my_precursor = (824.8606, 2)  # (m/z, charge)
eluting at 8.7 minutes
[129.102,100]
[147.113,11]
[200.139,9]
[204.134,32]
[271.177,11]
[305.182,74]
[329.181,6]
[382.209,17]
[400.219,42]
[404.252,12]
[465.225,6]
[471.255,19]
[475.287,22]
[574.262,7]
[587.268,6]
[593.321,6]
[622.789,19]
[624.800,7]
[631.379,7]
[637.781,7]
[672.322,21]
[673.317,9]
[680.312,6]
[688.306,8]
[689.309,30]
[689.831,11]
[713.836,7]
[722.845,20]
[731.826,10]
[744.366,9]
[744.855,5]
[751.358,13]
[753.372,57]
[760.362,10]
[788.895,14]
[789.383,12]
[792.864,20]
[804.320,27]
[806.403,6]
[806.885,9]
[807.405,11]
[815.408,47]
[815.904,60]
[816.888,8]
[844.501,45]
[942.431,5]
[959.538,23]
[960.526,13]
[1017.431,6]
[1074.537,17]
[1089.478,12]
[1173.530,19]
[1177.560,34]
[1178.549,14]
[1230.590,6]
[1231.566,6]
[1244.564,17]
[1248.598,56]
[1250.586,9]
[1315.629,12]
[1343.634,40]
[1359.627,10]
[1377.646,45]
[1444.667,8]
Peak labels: 147.11 -> y1, 465.23 -> y5, 593.32 -> y6, 942.43 -> y9, 1089.48 -> y10, 637.78 -> y12++, 688.31 -> y13++, 731.83 -> y14++, 129.10 -> y1-H2O
Peptide: DASTGQFM(+15.99)SDKSSGSK, 0.55; alternatively DASTGQFM(+15.99)SDKGSSSK, 0.30
More than one sequence is compatible with the scan.
Another precursor seems to contribute: AAKEACDDGRGVAVTGK/2 at m/z 824.41, with 204.13 -> y2, 305.18 -> y3, 400.22 -> b4, 471.26 -> b5, 475.29 -> y5, 574.26 -> b6, 1017.43 -> b10, 1173.53 -> b12, 1177.56 -> y12, 1244.56 -> b13, 1248.60 -> y13, 1343.63 -> b14, 1444.67 -> b15

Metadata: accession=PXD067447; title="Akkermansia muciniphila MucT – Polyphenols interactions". The material is from Akkermansia muciniphila ATCC BAA-835. The sample: strain: MucT (ATCC BAA-835); material: cells; medium: basal medium; treatment: vehicle control; time: 21 h. Peptides were generated by digestion with trypsin. Data were collected with HCD fragmentation on Orbitrap Exploris 480.